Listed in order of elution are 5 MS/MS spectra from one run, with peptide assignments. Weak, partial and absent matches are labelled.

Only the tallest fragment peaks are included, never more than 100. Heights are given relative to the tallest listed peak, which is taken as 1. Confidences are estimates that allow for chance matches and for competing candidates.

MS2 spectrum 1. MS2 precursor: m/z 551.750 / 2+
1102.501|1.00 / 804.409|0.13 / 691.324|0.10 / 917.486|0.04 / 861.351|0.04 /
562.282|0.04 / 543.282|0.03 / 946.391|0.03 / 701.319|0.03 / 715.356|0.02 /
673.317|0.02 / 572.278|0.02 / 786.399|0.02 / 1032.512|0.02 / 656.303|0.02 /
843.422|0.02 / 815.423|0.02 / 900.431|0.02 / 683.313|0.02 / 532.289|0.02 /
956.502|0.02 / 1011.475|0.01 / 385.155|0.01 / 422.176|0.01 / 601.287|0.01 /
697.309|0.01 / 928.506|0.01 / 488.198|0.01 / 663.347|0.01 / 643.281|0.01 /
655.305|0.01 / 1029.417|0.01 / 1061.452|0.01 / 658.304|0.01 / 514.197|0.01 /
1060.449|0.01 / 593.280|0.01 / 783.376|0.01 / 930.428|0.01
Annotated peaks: 385.155 is b3 +(-17.03)-QLC(+57.02), 514.197 is b4 +E, 572.278 is y4-17, 701.319 is y5-17, 861.351 is y6-17, 1102.501 is p
Peptide candidates:
* (-17.03)-QLC(+57.02)EEERR | high
Formula: C43H71N15O17S; Order taken from the database: Q1-C3, E5-R8

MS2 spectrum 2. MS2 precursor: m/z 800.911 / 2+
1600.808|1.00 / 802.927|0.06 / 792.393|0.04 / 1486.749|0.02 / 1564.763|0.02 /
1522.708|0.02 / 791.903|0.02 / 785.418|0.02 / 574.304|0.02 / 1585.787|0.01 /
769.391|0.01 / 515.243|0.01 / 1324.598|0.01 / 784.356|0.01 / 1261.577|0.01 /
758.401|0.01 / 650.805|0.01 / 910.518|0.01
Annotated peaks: 1324.598 is b11-17, 791.903 is p-18^2, 792.393 is p-17^2, 1600.808 is p
Peptide candidates:
* LIDIERDNEDQLK | low

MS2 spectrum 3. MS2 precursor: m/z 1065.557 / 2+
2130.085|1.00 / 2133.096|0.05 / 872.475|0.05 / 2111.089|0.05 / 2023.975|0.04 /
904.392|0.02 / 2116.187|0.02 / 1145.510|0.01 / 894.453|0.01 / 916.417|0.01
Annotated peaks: 872.475 is y7, 904.392 is b9, 1145.510 is b12 +AVA, 2130.085 is p
Peptide candidates:
* LTESSDEAAAVALPEEELKK | low

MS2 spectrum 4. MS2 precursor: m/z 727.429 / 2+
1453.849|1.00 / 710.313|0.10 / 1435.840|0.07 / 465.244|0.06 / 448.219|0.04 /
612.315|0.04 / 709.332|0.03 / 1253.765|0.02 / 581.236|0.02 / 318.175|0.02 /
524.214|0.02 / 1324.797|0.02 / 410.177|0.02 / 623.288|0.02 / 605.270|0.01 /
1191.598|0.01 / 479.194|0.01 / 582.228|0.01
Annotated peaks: 1253.765 is y11, 1324.797 is y12 +A, 1453.849 is p
Peptide candidates:
* EAAQALLLAELRR | low

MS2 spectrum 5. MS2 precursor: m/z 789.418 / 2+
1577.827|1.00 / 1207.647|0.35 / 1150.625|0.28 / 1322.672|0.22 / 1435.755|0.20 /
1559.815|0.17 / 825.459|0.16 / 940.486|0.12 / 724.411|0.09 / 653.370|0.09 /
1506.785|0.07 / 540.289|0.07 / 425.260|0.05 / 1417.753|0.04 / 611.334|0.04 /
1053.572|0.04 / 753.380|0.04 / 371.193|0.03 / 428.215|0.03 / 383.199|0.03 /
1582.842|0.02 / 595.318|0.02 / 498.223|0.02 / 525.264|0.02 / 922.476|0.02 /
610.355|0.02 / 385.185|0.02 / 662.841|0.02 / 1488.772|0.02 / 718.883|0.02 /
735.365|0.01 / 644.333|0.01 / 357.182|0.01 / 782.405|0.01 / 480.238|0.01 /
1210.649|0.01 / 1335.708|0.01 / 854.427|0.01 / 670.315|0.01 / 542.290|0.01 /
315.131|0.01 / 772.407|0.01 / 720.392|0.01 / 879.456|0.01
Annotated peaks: 425.260 is y3 +HLR, 540.289 is y4 +D, 653.370 is y5 +L, 724.411 is y6 +A, 825.459 is y7 +T, 940.486 is y8 +D, 1053.572 is y9 +L, 1150.625 is y10 +P, 1207.647 is y11 +G, 1322.672 is y12 +D, 1435.755 is y13 +L, 1506.785 is y14 +A, 371.193 is b4, 428.215 is b5 +G, 525.264 is b6 +P, 753.380 is b8 +LD, 854.427 is b9 +T, 922.476 is y8-18, 595.318 is y11-18^2, 1417.753 is y13-18, 1488.772 is y14-18, 735.365 is b8-18, 1577.827 is p
Peptide candidates:
* AALDGPLDTALDHLR | very high
Formula: C68H112N20O23; Order taken from the database: H13-R15

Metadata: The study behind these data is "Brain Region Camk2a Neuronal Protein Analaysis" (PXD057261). In terms of species, the sample is from Mus musculus. Conditions of this sample: extract: BONCAT-labelled protein enrichment (DBCO beads). Peptides were generated by digestion with trypsin. Instrument | timsTOF Pro.